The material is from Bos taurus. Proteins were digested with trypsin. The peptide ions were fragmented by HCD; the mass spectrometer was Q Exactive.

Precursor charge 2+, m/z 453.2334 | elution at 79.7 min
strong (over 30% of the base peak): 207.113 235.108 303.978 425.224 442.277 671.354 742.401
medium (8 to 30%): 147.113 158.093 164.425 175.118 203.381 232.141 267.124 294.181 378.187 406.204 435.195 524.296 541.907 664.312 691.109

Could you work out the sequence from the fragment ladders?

The precursor's neutral mass is 904.452 Da, given m/z 453.2334 and charge 2+.

Starting from water plus a proton (19.018), the y series reads from the C-terminus:
y1 147.113: +128.095 = K
y2 294.181: +147.068 = F
y3 425.224: +131.043 = M
y4 524.296: +99.072 = V
y5 671.354: +147.058 = F
y6 742.401: +71.047 = A
Subtracting the last y ion from MH+: 163.06 = Y

This spectrum was matched to YAFVMFK, which has a computed mass of 904.452 Da.

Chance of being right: 99%
Matched peaks:
y1: 147.11
y2: 294.18
y3: 425.22
y4: 524.30
y5: 671.35
y6: 742.40
b2: 235.11
a2: 207.11
internal FVM: 378.19